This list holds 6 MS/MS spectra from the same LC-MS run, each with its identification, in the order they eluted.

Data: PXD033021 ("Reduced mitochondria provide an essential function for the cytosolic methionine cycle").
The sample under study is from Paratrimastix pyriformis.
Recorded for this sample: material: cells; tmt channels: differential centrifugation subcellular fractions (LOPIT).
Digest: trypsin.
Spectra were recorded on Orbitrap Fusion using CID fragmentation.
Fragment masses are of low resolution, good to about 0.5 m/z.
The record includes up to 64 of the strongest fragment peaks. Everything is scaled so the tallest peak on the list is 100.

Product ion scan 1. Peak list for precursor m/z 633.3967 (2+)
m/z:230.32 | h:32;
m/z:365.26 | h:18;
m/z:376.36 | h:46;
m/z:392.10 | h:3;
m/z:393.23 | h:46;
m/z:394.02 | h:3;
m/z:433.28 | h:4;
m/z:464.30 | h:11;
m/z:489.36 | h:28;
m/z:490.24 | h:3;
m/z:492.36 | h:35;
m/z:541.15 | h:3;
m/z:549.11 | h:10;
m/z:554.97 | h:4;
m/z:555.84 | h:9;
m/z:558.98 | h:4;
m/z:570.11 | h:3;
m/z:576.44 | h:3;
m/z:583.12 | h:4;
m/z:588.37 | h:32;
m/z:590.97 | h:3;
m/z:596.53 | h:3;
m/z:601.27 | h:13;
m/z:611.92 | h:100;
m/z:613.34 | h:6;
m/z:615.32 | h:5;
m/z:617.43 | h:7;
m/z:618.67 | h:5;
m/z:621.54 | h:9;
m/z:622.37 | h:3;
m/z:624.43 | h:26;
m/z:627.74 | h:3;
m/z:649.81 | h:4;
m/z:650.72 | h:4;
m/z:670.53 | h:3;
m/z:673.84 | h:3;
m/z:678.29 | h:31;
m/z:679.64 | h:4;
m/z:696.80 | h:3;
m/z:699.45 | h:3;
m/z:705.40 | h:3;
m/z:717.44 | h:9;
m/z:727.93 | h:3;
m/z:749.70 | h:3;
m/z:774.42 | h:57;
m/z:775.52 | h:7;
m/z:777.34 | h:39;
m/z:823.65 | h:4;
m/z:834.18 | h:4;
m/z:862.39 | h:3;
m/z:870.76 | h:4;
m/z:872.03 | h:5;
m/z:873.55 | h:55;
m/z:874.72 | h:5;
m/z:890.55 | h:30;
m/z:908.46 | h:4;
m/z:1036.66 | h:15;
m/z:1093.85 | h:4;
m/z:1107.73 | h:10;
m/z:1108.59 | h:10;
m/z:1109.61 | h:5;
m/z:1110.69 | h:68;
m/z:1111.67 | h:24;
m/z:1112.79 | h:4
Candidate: (tmt)-YVGEVIK(tmt) (99%)
Molecular formula: C54[13C]8H102N10[15N]2O15 | Calculated mass: 1264.7797 Da
Peak assignments:
m/z:230.32 | h:32 | id:none;
m/z:365.26 | h:18 | id:a1;
m/z:376.36 | h:46 | id:y1;
m/z:392.10 | h:3 | id:none;
m/z:393.23 | h:46 | id:b1;
m/z:394.02 | h:3 | id:none;
m/z:433.28 | h:4 | id:none;
m/z:464.30 | h:11 | id:a2;
m/z:489.36 | h:28 | id:y2;
m/z:490.24 | h:3 | id:y2 M+1;
m/z:492.36 | h:35 | id:b2;
m/z:541.15 | h:3 | id:none;
m/z:549.11 | h:10 | id:b3;
m/z:554.97 | h:4 | id:none;
m/z:555.84 | h:9 | id:none;
m/z:558.98 | h:4 | id:none;
m/z:570.11 | h:3 | id:none;
m/z:576.44 | h:3 | id:none;
m/z:583.12 | h:4 | id:none;
m/z:588.37 | h:32 | id:y3;
m/z:590.97 | h:3 | id:none;
m/z:596.53 | h:3 | id:none;
m/z:601.27 | h:13 | id:none;
m/z:611.92 | h:100 | id:none;
m/z:613.34 | h:6 | id:none;
m/z:615.32 | h:5 | id:none;
m/z:617.43 | h:7 | id:none;
m/z:618.67 | h:5 | id:none;
m/z:621.54 | h:9 | id:none;
m/z:622.37 | h:3 | id:none;
m/z:624.43 | h:26 | id:prec-H2O++;
m/z:627.74 | h:3 | id:none;
m/z:649.81 | h:4 | id:none;
m/z:650.72 | h:4 | id:none;
m/z:670.53 | h:3 | id:none;
m/z:673.84 | h:3 | id:none;
m/z:678.29 | h:31 | id:b4;
m/z:679.64 | h:4 | id:none;
m/z:696.80 | h:3 | id:none;
m/z:699.45 | h:3 | id:y4-H2O;
m/z:705.40 | h:3 | id:none;
m/z:717.44 | h:9 | id:y4;
m/z:727.93 | h:3 | id:none;
m/z:749.70 | h:3 | id:none;
m/z:774.42 | h:57 | id:y5;
m/z:775.52 | h:7 | id:y5 M+1;
m/z:777.34 | h:39 | id:b5;
m/z:823.65 | h:4 | id:none;
m/z:834.18 | h:4 | id:none;
m/z:862.39 | h:3 | id:none;
m/z:870.76 | h:4 | id:none;
m/z:872.03 | h:5 | id:none;
m/z:873.55 | h:55 | id:y6;
m/z:874.72 | h:5 | id:y6 M+1;
m/z:890.55 | h:30 | id:b6;
m/z:908.46 | h:4 | id:none;
m/z:1036.66 | h:15 | id:none;
m/z:1093.85 | h:4 | id:none;
m/z:1107.73 | h:10 | id:none;
m/z:1108.59 | h:10 | id:none;
m/z:1109.61 | h:5 | id:none;
m/z:1110.69 | h:68 | id:none;
m/z:1111.67 | h:24 | id:none;
m/z:1112.79 | h:4 | id:none

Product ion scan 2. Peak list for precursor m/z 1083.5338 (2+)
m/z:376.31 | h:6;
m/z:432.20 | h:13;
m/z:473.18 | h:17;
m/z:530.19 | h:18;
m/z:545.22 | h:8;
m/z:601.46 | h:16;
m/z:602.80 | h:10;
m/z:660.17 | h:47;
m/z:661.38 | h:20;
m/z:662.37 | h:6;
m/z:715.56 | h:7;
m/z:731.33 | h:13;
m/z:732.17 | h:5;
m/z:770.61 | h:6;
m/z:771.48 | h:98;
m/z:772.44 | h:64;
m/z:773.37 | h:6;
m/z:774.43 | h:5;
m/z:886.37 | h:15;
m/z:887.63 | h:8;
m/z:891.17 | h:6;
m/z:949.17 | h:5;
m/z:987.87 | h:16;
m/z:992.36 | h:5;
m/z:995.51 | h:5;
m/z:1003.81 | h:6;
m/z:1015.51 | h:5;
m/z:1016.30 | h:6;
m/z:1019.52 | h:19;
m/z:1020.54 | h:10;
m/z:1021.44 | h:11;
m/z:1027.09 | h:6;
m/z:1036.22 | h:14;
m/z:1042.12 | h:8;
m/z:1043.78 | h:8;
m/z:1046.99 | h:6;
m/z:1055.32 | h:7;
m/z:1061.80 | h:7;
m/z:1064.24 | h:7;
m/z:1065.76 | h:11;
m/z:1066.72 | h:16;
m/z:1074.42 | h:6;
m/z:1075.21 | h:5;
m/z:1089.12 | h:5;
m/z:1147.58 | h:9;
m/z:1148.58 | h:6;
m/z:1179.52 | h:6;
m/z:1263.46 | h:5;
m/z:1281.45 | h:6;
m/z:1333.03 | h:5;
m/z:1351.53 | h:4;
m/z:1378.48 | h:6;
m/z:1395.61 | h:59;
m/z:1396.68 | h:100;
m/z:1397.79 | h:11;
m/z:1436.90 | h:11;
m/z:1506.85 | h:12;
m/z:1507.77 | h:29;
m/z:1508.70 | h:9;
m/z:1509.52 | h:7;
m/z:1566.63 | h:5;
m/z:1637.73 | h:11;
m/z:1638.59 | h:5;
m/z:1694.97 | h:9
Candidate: (tmt)-SDLDAC(cam)QC(cam)TN(deam)GLAGPK(tmt) (98%)
Molecular formula: C83[13C]8H150N22[15N]2O32S2 | Calculated mass: 2165.0498 Da
Peak assignments:
m/z:376.31 | h:6 | id:y1;
m/z:432.20 | h:13 | id:b2;
m/z:473.18 | h:17 | id:y2;
m/z:530.19 | h:18 | id:y3;
m/z:545.22 | h:8 | id:b3;
m/z:601.46 | h:16 | id:y4;
m/z:602.80 | h:10 | id:none;
m/z:660.17 | h:47 | id:b4;
m/z:661.38 | h:20 | id:none;
m/z:662.37 | h:6 | id:none;
m/z:715.56 | h:7 | id:none;
m/z:731.33 | h:13 | id:b5;
m/z:732.17 | h:5 | id:b5 M+1;
m/z:770.61 | h:6 | id:none;
m/z:771.48 | h:98 | id:y6;
m/z:772.44 | h:64 | id:none;
m/z:773.37 | h:6 | id:none;
m/z:774.43 | h:5 | id:none;
m/z:886.37 | h:15 | id:y7;
m/z:887.63 | h:8 | id:none;
m/z:891.17 | h:6 | id:none;
m/z:949.17 | h:5 | id:none;
m/z:987.87 | h:16 | id:none;
m/z:992.36 | h:5 | id:none;
m/z:995.51 | h:5 | id:none;
m/z:1003.81 | h:6 | id:none;
m/z:1015.51 | h:5 | id:none;
m/z:1016.30 | h:6 | id:none;
m/z:1019.52 | h:19 | id:b7;
m/z:1020.54 | h:10 | id:b7 M+1;
m/z:1021.44 | h:11 | id:none;
m/z:1027.09 | h:6 | id:none;
m/z:1036.22 | h:14 | id:none;
m/z:1042.12 | h:8 | id:none;
m/z:1043.78 | h:8 | id:none;
m/z:1046.99 | h:6 | id:none;
m/z:1055.32 | h:7 | id:none;
m/z:1061.80 | h:7 | id:none;
m/z:1064.24 | h:7 | id:none;
m/z:1065.76 | h:11 | id:none;
m/z:1066.72 | h:16 | id:none;
m/z:1074.42 | h:6 | id:prec-H2O++;
m/z:1075.21 | h:5 | id:none;
m/z:1089.12 | h:5 | id:none;
m/z:1147.58 | h:9 | id:y9;
m/z:1148.58 | h:6 | id:y9 M+1;
m/z:1179.52 | h:6 | id:b8;
m/z:1263.46 | h:5 | id:b9-NH3;
m/z:1281.45 | h:6 | id:none;
m/z:1333.03 | h:5 | id:none;
m/z:1351.53 | h:4 | id:none;
m/z:1378.48 | h:6 | id:b10-NH3;
m/z:1395.61 | h:59 | id:b10;
m/z:1396.68 | h:100 | id:none;
m/z:1397.79 | h:11 | id:none;
m/z:1436.90 | h:11 | id:none;
m/z:1506.85 | h:12 | id:y12;
m/z:1507.77 | h:29 | id:none;
m/z:1508.70 | h:9 | id:none;
m/z:1509.52 | h:7 | id:none;
m/z:1566.63 | h:5 | id:none;
m/z:1637.73 | h:11 | id:none;
m/z:1638.59 | h:5 | id:none;
m/z:1694.97 | h:9 | id:none

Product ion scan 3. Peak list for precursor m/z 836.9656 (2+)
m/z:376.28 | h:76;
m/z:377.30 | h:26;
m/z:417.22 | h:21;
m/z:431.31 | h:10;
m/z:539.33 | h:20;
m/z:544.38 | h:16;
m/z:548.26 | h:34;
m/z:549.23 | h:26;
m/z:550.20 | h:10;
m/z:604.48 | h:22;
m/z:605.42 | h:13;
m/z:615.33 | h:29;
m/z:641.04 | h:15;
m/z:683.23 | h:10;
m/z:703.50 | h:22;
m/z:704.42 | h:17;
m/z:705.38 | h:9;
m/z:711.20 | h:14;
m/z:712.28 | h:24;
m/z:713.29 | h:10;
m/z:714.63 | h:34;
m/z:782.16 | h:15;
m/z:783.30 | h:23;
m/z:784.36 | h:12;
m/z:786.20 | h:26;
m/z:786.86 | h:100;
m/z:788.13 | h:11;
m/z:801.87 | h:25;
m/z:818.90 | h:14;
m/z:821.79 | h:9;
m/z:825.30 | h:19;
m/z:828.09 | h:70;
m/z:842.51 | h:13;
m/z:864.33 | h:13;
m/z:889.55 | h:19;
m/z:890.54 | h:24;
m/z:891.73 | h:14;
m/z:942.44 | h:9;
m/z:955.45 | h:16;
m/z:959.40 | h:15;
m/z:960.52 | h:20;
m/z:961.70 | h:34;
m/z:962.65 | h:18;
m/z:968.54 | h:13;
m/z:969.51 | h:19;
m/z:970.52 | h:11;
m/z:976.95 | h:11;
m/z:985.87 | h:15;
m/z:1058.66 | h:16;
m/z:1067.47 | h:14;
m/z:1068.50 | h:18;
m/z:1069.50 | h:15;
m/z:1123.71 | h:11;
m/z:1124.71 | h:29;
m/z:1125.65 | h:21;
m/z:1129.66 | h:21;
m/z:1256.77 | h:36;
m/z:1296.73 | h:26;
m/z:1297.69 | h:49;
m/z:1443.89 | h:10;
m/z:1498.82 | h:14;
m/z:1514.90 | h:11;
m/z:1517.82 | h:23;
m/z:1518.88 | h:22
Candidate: (tmt)-SNLAVQIWDLER (99%)
Molecular formula: C72[13C]4H122N19[15N]O22 | Calculated mass: 1671.9147 Da
Peak assignments:
m/z:376.28 | h:76 | id:none;
m/z:377.30 | h:26 | id:none;
m/z:417.22 | h:21 | id:y3;
m/z:431.31 | h:10 | id:b2;
m/z:539.33 | h:20 | id:none;
m/z:544.38 | h:16 | id:b3;
m/z:548.26 | h:34 | id:none;
m/z:549.23 | h:26 | id:none;
m/z:550.20 | h:10 | id:none;
m/z:604.48 | h:22 | id:none;
m/z:605.42 | h:13 | id:none;
m/z:615.33 | h:29 | id:b4;
m/z:641.04 | h:15 | id:none;
m/z:683.23 | h:10 | id:none;
m/z:703.50 | h:22 | id:none;
m/z:704.42 | h:17 | id:none;
m/z:705.38 | h:9 | id:none;
m/z:711.20 | h:14 | id:none;
m/z:712.28 | h:24 | id:none;
m/z:713.29 | h:10 | id:none;
m/z:714.63 | h:34 | id:b5;
m/z:782.16 | h:15 | id:none;
m/z:783.30 | h:23 | id:none;
m/z:784.36 | h:12 | id:none;
m/z:786.20 | h:26 | id:none;
m/z:786.86 | h:100 | id:none;
m/z:788.13 | h:11 | id:none;
m/z:801.87 | h:25 | id:none;
m/z:818.90 | h:14 | id:none;
m/z:821.79 | h:9 | id:none;
m/z:825.30 | h:19 | id:none;
m/z:828.09 | h:70 | id:prec-H2O++;
m/z:842.51 | h:13 | id:b6;
m/z:864.33 | h:13 | id:none;
m/z:889.55 | h:19 | id:none;
m/z:890.54 | h:24 | id:none;
m/z:891.73 | h:14 | id:none;
m/z:942.44 | h:9 | id:none;
m/z:955.45 | h:16 | id:b7;
m/z:959.40 | h:15 | id:y7;
m/z:960.52 | h:20 | id:none;
m/z:961.70 | h:34 | id:none;
m/z:962.65 | h:18 | id:none;
m/z:968.54 | h:13 | id:none;
m/z:969.51 | h:19 | id:none;
m/z:970.52 | h:11 | id:none;
m/z:976.95 | h:11 | id:none;
m/z:985.87 | h:15 | id:none;
m/z:1058.66 | h:16 | id:y8;
m/z:1067.47 | h:14 | id:none;
m/z:1068.50 | h:18 | id:none;
m/z:1069.50 | h:15 | id:none;
m/z:1123.71 | h:11 | id:b8-H2O;
m/z:1124.71 | h:29 | id:b8-NH3;
m/z:1125.65 | h:21 | id:b8-NH3 M+1;
m/z:1129.66 | h:21 | id:y9;
m/z:1256.77 | h:36 | id:b9;
m/z:1296.73 | h:26 | id:none;
m/z:1297.69 | h:49 | id:none;
m/z:1443.89 | h:10 | id:none;
m/z:1498.82 | h:14 | id:b11;
m/z:1514.90 | h:11 | id:none;
m/z:1517.82 | h:23 | id:none;
m/z:1518.88 | h:22 | id:none

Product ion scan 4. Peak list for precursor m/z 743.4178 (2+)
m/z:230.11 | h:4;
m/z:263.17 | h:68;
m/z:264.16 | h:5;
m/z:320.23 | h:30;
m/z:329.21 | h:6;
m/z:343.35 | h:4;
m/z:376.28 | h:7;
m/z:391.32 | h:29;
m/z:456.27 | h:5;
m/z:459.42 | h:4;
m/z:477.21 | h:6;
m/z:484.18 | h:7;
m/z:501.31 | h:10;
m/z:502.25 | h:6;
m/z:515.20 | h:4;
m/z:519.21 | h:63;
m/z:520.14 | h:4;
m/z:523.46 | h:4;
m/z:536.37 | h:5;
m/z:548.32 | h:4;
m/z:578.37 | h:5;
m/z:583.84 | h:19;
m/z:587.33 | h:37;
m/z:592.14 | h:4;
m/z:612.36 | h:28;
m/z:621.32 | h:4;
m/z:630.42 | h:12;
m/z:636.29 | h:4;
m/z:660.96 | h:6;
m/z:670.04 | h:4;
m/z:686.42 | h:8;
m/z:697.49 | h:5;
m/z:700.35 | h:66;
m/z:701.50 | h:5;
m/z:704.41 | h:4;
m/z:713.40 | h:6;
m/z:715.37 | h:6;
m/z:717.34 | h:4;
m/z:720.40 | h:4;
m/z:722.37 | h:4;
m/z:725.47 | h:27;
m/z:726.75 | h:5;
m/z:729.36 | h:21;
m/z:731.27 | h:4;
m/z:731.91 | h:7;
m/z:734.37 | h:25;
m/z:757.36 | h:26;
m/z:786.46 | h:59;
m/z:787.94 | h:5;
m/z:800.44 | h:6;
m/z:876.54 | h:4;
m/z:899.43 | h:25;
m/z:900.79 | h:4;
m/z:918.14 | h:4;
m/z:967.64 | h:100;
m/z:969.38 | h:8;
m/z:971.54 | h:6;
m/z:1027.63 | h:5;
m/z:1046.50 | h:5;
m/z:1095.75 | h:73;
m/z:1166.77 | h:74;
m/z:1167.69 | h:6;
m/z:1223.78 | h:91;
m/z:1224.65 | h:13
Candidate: (tmt)-TQGALGPIQAGPF (99%)
Molecular formula: C65[13C]4H109N16[15N]O19 | Calculated mass: 1484.8190 Da
Peak assignments:
m/z:230.11 | h:4 | id:none;
m/z:263.17 | h:68 | id:y2;
m/z:264.16 | h:5 | id:none;
m/z:320.23 | h:30 | id:y3;
m/z:329.21 | h:6 | id:none;
m/z:343.35 | h:4 | id:none;
m/z:376.28 | h:7 | id:none;
m/z:391.32 | h:29 | id:y4;
m/z:456.27 | h:5 | id:none;
m/z:459.42 | h:4 | id:b2;
m/z:477.21 | h:6 | id:none;
m/z:484.18 | h:7 | id:none;
m/z:501.31 | h:10 | id:y5-H2O;
m/z:502.25 | h:6 | id:none;
m/z:515.20 | h:4 | id:none;
m/z:519.21 | h:63 | id:y5;
m/z:520.14 | h:4 | id:y5 M+1;
m/z:523.46 | h:4 | id:none;
m/z:536.37 | h:5 | id:none;
m/z:548.32 | h:4 | id:none;
m/z:578.37 | h:5 | id:none;
m/z:583.84 | h:19 | id:none;
m/z:587.33 | h:37 | id:b4;
m/z:592.14 | h:4 | id:none;
m/z:612.36 | h:28 | id:none;
m/z:621.32 | h:4 | id:none;
m/z:630.42 | h:12 | id:none;
m/z:636.29 | h:4 | id:none;
m/z:660.96 | h:6 | id:none;
m/z:670.04 | h:4 | id:none;
m/z:686.42 | h:8 | id:none;
m/z:697.49 | h:5 | id:none;
m/z:700.35 | h:66 | id:b5;
m/z:701.50 | h:5 | id:b5 M+1;
m/z:704.41 | h:4 | id:none;
m/z:713.40 | h:6 | id:none;
m/z:715.37 | h:6 | id:none;
m/z:717.34 | h:4 | id:none;
m/z:720.40 | h:4 | id:none;
m/z:722.37 | h:4 | id:none;
m/z:725.47 | h:27 | id:none;
m/z:726.75 | h:5 | id:none;
m/z:729.36 | h:21 | id:y7;
m/z:731.27 | h:4 | id:none;
m/z:731.91 | h:7 | id:none;
m/z:734.37 | h:25 | id:prec-H2O++;
m/z:757.36 | h:26 | id:b6;
m/z:786.46 | h:59 | id:y8;
m/z:787.94 | h:5 | id:none;
m/z:800.44 | h:6 | id:none;
m/z:876.54 | h:4 | id:none;
m/z:899.43 | h:25 | id:y9;
m/z:900.79 | h:4 | id:none;
m/z:918.14 | h:4 | id:none;
m/z:967.64 | h:100 | id:b8;
m/z:969.38 | h:8 | id:none;
m/z:971.54 | h:6 | id:none;
m/z:1027.63 | h:5 | id:y11;
m/z:1046.50 | h:5 | id:none;
m/z:1095.75 | h:73 | id:b9;
m/z:1166.77 | h:74 | id:b10;
m/z:1167.69 | h:6 | id:b10 M+1;
m/z:1223.78 | h:91 | id:b11;
m/z:1224.65 | h:13 | id:b11 M+1

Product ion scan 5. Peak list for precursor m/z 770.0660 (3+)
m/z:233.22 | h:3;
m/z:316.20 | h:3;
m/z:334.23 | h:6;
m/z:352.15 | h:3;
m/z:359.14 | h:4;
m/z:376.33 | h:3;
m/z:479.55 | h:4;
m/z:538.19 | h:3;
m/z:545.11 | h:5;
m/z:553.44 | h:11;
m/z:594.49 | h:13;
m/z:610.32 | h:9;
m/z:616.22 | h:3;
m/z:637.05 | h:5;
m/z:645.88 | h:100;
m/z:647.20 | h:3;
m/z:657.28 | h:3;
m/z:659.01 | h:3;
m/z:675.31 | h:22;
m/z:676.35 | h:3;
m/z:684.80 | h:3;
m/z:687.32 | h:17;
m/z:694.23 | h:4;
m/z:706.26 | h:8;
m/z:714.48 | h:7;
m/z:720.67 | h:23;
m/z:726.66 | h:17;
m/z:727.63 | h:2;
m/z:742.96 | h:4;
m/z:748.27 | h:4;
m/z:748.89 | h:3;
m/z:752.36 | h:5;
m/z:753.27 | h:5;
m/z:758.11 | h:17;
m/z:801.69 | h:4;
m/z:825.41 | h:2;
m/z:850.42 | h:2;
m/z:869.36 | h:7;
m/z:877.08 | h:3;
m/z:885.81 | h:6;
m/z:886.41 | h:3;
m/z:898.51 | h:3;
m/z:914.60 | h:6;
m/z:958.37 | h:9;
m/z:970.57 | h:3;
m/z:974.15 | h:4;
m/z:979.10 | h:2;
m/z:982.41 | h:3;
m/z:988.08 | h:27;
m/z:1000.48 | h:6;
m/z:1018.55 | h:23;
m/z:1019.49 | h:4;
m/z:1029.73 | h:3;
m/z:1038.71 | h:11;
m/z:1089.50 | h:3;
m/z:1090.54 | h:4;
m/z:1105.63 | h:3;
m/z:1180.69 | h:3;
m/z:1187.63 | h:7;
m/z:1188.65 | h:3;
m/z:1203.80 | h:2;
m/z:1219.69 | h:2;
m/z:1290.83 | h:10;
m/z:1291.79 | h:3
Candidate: (tmt)-ATTTAPWFNAPTNPAGFTTL (90%)
Molecular formula: C104[13C]4H159N24[15N]O31 | Calculated mass: 2307.1738 Da
Peak assignments:
m/z:233.22 | h:3 | id:y2;
m/z:316.20 | h:3 | id:y3-H2O;
m/z:334.23 | h:6 | id:y3;
m/z:352.15 | h:3 | id:none;
m/z:359.14 | h:4 | id:none;
m/z:376.33 | h:3 | id:none;
m/z:479.55 | h:4 | id:none;
m/z:538.19 | h:3 | id:y5;
m/z:545.11 | h:5 | id:none;
m/z:553.44 | h:11 | id:b8++;
m/z:594.49 | h:13 | id:none;
m/z:610.32 | h:9 | id:b9++;
m/z:616.22 | h:3 | id:none;
m/z:637.05 | h:5 | id:none;
m/z:645.88 | h:100 | id:b10++;
m/z:647.20 | h:3 | id:none;
m/z:657.28 | h:3 | id:b5-H2O;
m/z:659.01 | h:3 | id:none;
m/z:675.31 | h:22 | id:b5;
m/z:676.35 | h:3 | id:b5 M+1;
m/z:684.80 | h:3 | id:none;
m/z:687.32 | h:17 | id:none;
m/z:694.23 | h:4 | id:none;
m/z:706.26 | h:8 | id:y7;
m/z:714.48 | h:7 | id:none;
m/z:720.67 | h:23 | id:none;
m/z:726.66 | h:17 | id:none;
m/z:727.63 | h:2 | id:none;
m/z:742.96 | h:4 | id:none;
m/z:748.27 | h:4 | id:none;
m/z:748.89 | h:3 | id:none;
m/z:752.36 | h:5 | id:none;
m/z:753.27 | h:5 | id:none;
m/z:758.11 | h:17 | id:none;
m/z:801.69 | h:4 | id:none;
m/z:825.41 | h:2 | id:none;
m/z:850.42 | h:2 | id:b14++;
m/z:869.36 | h:7 | id:none;
m/z:877.08 | h:3 | id:none;
m/z:885.81 | h:6 | id:none;
m/z:886.41 | h:3 | id:none;
m/z:898.51 | h:3 | id:none;
m/z:914.60 | h:6 | id:b16++;
m/z:958.37 | h:9 | id:b7;
m/z:970.57 | h:3 | id:none;
m/z:974.15 | h:4 | id:none;
m/z:979.10 | h:2 | id:none;
m/z:982.41 | h:3 | id:none;
m/z:988.08 | h:27 | id:b17++;
m/z:1000.48 | h:6 | id:none;
m/z:1018.55 | h:23 | id:y10;
m/z:1019.49 | h:4 | id:y10 M+1;
m/z:1029.73 | h:3 | id:none;
m/z:1038.71 | h:11 | id:b18++;
m/z:1089.50 | h:3 | id:y11;
m/z:1090.54 | h:4 | id:none;
m/z:1105.63 | h:3 | id:b8;
m/z:1180.69 | h:3 | id:none;
m/z:1187.63 | h:7 | id:none;
m/z:1188.65 | h:3 | id:none;
m/z:1203.80 | h:2 | id:none;
m/z:1219.69 | h:2 | id:b9;
m/z:1290.83 | h:10 | id:b10;
m/z:1291.79 | h:3 | id:b10 M+1

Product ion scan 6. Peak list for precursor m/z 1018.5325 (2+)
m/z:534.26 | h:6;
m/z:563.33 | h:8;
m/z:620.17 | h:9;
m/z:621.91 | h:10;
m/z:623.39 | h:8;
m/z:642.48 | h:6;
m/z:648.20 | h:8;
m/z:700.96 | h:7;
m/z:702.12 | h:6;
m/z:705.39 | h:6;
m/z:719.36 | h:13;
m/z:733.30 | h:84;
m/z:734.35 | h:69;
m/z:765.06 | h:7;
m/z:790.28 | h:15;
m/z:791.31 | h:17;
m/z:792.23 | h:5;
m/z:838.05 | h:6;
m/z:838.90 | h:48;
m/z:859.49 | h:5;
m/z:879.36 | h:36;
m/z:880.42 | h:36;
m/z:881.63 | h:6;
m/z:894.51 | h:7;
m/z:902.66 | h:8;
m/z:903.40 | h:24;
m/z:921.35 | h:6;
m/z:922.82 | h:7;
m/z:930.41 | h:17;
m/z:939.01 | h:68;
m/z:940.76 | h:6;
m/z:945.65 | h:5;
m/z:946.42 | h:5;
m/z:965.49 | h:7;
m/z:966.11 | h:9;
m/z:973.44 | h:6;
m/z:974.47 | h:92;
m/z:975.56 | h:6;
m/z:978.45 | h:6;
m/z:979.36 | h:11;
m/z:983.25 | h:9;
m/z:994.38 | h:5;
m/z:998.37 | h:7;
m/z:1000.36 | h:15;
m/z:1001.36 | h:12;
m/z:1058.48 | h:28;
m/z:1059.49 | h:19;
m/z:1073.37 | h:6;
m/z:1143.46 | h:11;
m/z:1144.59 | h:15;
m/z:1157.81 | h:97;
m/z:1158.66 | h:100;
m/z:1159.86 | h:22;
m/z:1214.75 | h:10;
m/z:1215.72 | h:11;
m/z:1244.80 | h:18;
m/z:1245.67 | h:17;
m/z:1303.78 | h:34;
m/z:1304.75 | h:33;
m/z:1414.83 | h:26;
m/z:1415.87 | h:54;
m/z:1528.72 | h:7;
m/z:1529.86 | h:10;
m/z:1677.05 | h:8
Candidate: (tmt)-GFEGLPDLVSGLNFEAAA (99%)
Molecular formula: C90[13C]4H143N20[15N]O29 | Calculated mass: 2035.0465 Da
Peak assignments:
m/z:534.26 | h:6 | id:none;
m/z:563.33 | h:8 | id:b3;
m/z:620.17 | h:9 | id:b4;
m/z:621.91 | h:10 | id:none;
m/z:623.39 | h:8 | id:none;
m/z:642.48 | h:6 | id:none;
m/z:648.20 | h:8 | id:none;
m/z:700.96 | h:7 | id:none;
m/z:702.12 | h:6 | id:none;
m/z:705.39 | h:6 | id:a5;
m/z:719.36 | h:13 | id:none;
m/z:733.30 | h:84 | id:b5;
m/z:734.35 | h:69 | id:none;
m/z:765.06 | h:7 | id:none;
m/z:790.28 | h:15 | id:none;
m/z:791.31 | h:17 | id:none;
m/z:792.23 | h:5 | id:none;
m/z:838.05 | h:6 | id:none;
m/z:838.90 | h:48 | id:none;
m/z:859.49 | h:5 | id:none;
m/z:879.36 | h:36 | id:y9;
m/z:880.42 | h:36 | id:none;
m/z:881.63 | h:6 | id:none;
m/z:894.51 | h:7 | id:none;
m/z:902.66 | h:8 | id:none;
m/z:903.40 | h:24 | id:none;
m/z:921.35 | h:6 | id:none;
m/z:922.82 | h:7 | id:none;
m/z:930.41 | h:17 | id:none;
m/z:939.01 | h:68 | id:none;
m/z:940.76 | h:6 | id:none;
m/z:945.65 | h:5 | id:b7;
m/z:946.42 | h:5 | id:none;
m/z:965.49 | h:7 | id:none;
m/z:966.11 | h:9 | id:none;
m/z:973.44 | h:6 | id:none;
m/z:974.47 | h:92 | id:none;
m/z:975.56 | h:6 | id:none;
m/z:978.45 | h:6 | id:y10;
m/z:979.36 | h:11 | id:none;
m/z:983.25 | h:9 | id:none;
m/z:994.38 | h:5 | id:none;
m/z:998.37 | h:7 | id:none;
m/z:1000.36 | h:15 | id:none;
m/z:1001.36 | h:12 | id:none;
m/z:1058.48 | h:28 | id:b8;
m/z:1059.49 | h:19 | id:b8 M+1;
m/z:1073.37 | h:6 | id:none;
m/z:1143.46 | h:11 | id:none;
m/z:1144.59 | h:15 | id:none;
m/z:1157.81 | h:97 | id:b9;
m/z:1158.66 | h:100 | id:none;
m/z:1159.86 | h:22 | id:none;
m/z:1214.75 | h:10 | id:none;
m/z:1215.72 | h:11 | id:none;
m/z:1244.80 | h:18 | id:b10;
m/z:1245.67 | h:17 | id:b10 M+1;
m/z:1303.78 | h:34 | id:y13;
m/z:1304.75 | h:33 | id:y13 M+1;
m/z:1414.83 | h:26 | id:b12;
m/z:1415.87 | h:54 | id:none;
m/z:1528.72 | h:7 | id:b13;
m/z:1529.86 | h:10 | id:none;
m/z:1677.05 | h:8 | id:none